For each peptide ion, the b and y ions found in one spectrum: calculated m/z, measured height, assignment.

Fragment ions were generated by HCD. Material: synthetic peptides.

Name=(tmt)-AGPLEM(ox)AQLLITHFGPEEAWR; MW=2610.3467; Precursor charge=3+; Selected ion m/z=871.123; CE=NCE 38
(120.081, 90) (immonium F)
(175.119, 220) (y1)
(301.207, 150) (b1)
(358.229, 130) (b2)
(361.198, 70) (y2)
(432.235, 140) (y3)
(561.278, 120) (y4)
(564.765, 220) (y9++)
(568.366, 420) (b4)
(615.289, 60) (y10++)
(671.831, 50) (y11++)
(697.408, 650) (b5)
(787.373, 250) (y6)
(844.395, 1000) (y7)
(884.487, 50) (b14++)
(915.481, 190) (b7)
(991.463, 800) (y8)
(1043.539, 230) (b8)
(1128.522, 390) (y9)
(1156.623, 160) (b9)
(1229.570, 500) (y10)
(1269.707, 90) (b10)
(1342.654, 250) (y11)
(1455.738, 110) (y12)

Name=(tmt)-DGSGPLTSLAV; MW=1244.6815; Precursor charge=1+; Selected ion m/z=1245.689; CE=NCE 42
(189.123, 20) (y2)
(345.197, 700) (b1)
(402.219, 410) (b2)
(489.251, 730) (b3)
(546.272, 1000) (b4)
(643.325, 410) (b5)
(756.409, 330) (b6)
(857.457, 160) (b7)
(944.489, 100) (b8)
(1057.573, 20) (b9)

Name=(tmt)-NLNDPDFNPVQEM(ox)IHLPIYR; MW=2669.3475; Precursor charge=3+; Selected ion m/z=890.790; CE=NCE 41
(175.119, 160) (y1)
(338.182, 50) (y2)
(344.213, 250) (b1)
(399.735, 10) (y6++)
(451.266, 20) (y3)
(457.297, 140) (b2)
(548.319, 450) (y4)
(571.340, 190) (b3)
(661.403, 160) (y5)
(686.367, 1000) (b4)
(783.420, 30) (b5)
(798.462, 170) (y6)
(898.447, 530) (b6)
(911.546, 70) (y7)
(1045.515, 80) (b7)
(1159.558, 180) (b8)
(1315.683, 10) (y10)

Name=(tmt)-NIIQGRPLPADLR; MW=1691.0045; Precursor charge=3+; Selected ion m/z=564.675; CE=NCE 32
(175.119, 40) (y1)
(288.203, 660) (y2)
(344.213, 10) (b1)
(456.285, 80) (b6++)
(457.297, 30) (b2)
(561.353, 20) (b8++)
(570.381, 30) (b3)
(571.320, 20) (y5)
(645.398, 10) (b10++)
(698.440, 10) (b4)
(702.912, 1000) (b11++)
(759.454, 20) (b12++)
(781.457, 60) (y7)

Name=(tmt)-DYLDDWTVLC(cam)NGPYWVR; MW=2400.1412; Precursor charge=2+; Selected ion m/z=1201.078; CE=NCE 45
(175.119, 350) (y1)
(274.187, 70) (y2)
(345.197, 1000) (b1)
(460.267, 50) (y3)
(508.260, 340) (b2)
(621.345, 130) (b3)
(720.383, 50) (y5)
(736.371, 310) (b4)
(777.404, 110) (y6)
(833.396, 30) (y13++)
(851.398, 580) (b5)
(891.447, 60) (y7)
(1037.478, 70) (b6)
(1051.478, 30) (y8)
(1138.525, 100) (b7)
(1164.562, 40) (y9)
(1237.594, 40) (b8)
(1263.630, 30) (y10)
(1550.757, 40) (y12)

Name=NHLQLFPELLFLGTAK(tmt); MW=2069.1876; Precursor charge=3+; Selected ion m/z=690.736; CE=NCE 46
(247.130, 30) (b4++)
(252.109, 870) (b2)
(303.672, 30) (b5++)
(365.193, 700) (b3)
(376.276, 900) (y1)
(377.206, 30) (b6++)
(425.732, 30) (b7++)
(447.313, 500) (y2)
(493.252, 690) (b4)
(548.361, 300) (y3)
(605.382, 1000) (y4)
(606.336, 770) (b5)
(718.466, 240) (y5)
(753.404, 780) (b6)
(865.534, 60) (y6)
(979.500, 290) (b8)
(1092.584, 90) (b9)

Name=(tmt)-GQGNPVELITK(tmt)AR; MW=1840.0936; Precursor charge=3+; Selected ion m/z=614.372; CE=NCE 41
(175.119, 170) (y1)
(246.156, 40) (y2)
(287.192, 70) (b1)
(302.211, 10) (y3++)
(352.734, 20) (y4++)
(409.276, 30) (y5++)
(415.250, 120) (b2)
(465.819, 120) (y6++)
(472.272, 130) (b3)
(530.340, 50) (y7++)
(586.315, 1000) (b4)
(603.414, 30) (y3)
(628.400, 130) (y9++)
(683.367, 30) (b5)
(685.422, 10) (y10++)
(704.462, 130) (y4)
(713.933, 30) (y11++)
(777.962, 10) (y12++)
(782.436, 70) (b6)
(798.480, 30) (b11++)
(817.546, 110) (y5)
(833.998, 70) (b12++)
(911.478, 170) (b7)
(930.630, 120) (y6)
(1024.562, 60) (b8)
(1059.672, 200) (y7)
(1137.646, 20) (b9)
(1158.741, 40) (y8)
(1255.794, 120) (y9)
(1369.836, 10) (y10)
(1426.858, 10) (y11)

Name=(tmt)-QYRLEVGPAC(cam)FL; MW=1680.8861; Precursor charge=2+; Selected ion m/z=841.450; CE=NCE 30
(279.170, 174) (y2)
(358.229, 130) (b1)
(439.201, 130) (y3)
(509.798, 43) (b6++)
(538.309, 87) (b7++)
(586.835, 130) (b8++)
(607.291, 130) (y5)
(622.353, 217) (b9++)
(664.312, 174) (y6)
(677.393, 130) (b3)
(702.369, 1000) (b10++)
(763.381, 43) (y7)
(775.903, 565) (b11++)
(919.520, 217) (b5)
(1018.588, 217) (b6)
(1075.610, 174) (b7)
(1243.700, 174) (b9)
(1324.672, 87) (y11)
(1403.730, 43) (b10)

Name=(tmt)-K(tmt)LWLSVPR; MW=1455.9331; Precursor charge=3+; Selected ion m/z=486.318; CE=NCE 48
(175.119, 771) (y1)
(272.172, 1000) (y2)
(294.218, 689) (b1++)
(350.760, 757) (b2++)
(371.240, 95) (y3)
(443.799, 797) (b3++)
(458.272, 243) (y4)
(500.341, 230) (b4++)
(543.857, 122) (b5++)
(571.356, 162) (y5)
(587.428, 108) (b1)
(700.512, 41) (b2)
(757.436, 108) (y6)
(870.520, 81) (y7)
(886.591, 41) (b3)
(999.676, 14) (b4)